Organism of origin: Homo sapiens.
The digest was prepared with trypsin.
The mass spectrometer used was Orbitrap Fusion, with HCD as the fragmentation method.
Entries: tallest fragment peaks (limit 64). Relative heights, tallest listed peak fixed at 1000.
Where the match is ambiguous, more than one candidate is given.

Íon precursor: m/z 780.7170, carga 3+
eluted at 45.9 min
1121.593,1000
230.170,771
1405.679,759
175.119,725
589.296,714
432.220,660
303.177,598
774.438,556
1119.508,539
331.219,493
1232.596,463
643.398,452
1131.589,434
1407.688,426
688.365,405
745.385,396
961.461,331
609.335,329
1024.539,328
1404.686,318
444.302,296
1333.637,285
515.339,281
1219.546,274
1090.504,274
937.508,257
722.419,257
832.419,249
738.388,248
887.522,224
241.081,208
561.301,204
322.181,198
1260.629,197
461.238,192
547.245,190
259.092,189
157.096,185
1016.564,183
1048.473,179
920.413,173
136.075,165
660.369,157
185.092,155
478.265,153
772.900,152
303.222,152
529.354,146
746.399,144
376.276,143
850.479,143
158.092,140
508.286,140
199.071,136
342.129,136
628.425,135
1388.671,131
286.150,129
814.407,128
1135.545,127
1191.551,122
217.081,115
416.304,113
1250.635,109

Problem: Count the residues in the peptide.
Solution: 19 amino acid residues.

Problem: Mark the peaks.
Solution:
175.119 → y1 +R
508.286 → y4 +SVF
609.335 → y5 +T
722.419 → y6 +L
850.479 → y7 +Q
937.508 → y8 +S
1024.539 → y9 +S
1121.593 → y10 +P
561.301 → y10^2+
1250.635 → y11 +E
461.238 → b2 +(+229.16)-AC(+57.02)
589.296 → b3 +Q
688.365 → b4 +V
745.385 → b5 +G
832.419 → b6 +S
961.461 → b7 +E
1090.504 → b8 +E
1219.546 → b9 +E
158.092 → y1-NH3
814.407 → b6-H2O
660.369 → a4
1191.551 → a9
230.170 → whole tag

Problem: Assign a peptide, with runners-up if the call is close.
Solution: (+229.16)-AC(+57.02)QVGSEEEPSSQLTSVFR 99%

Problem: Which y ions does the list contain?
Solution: y1, y4, y5, y6, y7, y8, y9, y10 and y11.

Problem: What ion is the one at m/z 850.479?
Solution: The ion at m/z 850.479 is y7, corresponding to the last 7 residues (QLTSVFR), charge 1+.

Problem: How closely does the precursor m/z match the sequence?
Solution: That is an error of +1.1 ppm, since the calculated m/z is 780.7162.